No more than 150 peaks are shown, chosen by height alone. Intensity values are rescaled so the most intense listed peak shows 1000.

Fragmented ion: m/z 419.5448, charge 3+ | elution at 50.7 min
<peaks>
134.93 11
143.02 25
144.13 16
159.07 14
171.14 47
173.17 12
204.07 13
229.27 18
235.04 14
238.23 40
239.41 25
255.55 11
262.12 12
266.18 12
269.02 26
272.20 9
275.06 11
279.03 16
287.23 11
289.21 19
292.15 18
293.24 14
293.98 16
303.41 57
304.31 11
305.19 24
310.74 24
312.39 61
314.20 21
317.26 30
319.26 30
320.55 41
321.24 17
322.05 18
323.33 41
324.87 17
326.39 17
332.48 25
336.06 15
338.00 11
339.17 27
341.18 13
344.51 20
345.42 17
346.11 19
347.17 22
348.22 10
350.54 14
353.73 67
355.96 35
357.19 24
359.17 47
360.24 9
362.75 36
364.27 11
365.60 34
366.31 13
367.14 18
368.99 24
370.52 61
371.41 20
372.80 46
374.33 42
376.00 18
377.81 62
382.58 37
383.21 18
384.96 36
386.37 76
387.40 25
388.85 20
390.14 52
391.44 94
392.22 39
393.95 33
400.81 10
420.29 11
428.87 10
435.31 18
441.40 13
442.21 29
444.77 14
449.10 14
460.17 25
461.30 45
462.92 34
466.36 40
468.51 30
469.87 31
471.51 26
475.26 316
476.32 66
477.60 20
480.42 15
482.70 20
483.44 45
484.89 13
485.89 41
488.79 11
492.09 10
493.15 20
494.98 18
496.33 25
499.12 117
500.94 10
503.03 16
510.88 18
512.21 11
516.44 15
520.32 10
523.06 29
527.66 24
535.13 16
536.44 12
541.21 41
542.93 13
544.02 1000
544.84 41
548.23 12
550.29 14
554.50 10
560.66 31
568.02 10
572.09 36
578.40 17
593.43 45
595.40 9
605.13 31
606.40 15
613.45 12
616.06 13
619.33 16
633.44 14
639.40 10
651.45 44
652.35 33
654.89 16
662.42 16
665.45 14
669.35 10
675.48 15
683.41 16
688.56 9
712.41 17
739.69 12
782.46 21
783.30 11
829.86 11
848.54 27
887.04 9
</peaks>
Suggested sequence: AVTHELMWNR - confident, 99%
Formula: C55H85N17O15S | Monoisotopic mass: 1255.6132 Da | Cleavages seen: 4 of 9 | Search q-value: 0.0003 | Protein match: RNB domain-containing ribonuclease (FQA18_14845, A0A558G808) | Taxon: Haloferax volcanii | Neutral mass: 1255.613 Da
Interpreted peaks: 475.26 y(3) | 848.54 y(6) | 544.02 y(8)^2 | 171.14 b(2) | 651.45 b(6) | 782.46 b(7) | 391.44 b(7)^2 or b(4)-H2O | 476.32 y(3)+i | 783.30 b(7)+i

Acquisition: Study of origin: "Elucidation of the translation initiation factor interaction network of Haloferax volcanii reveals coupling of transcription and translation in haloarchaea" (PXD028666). The biological material was derived from Haloferax volcanii. Recorded for this sample: material: cytoplasmic extract, nickel affinity eluate; extract: His6-tag co-affinity isolation, tryptic digest. Proteolysis: trypsin. The spectra come from LTQ Orbitrap Velos, and fragmentation was by CID. Fragments were measured at unit resolution, so match them within 0.5 m/z.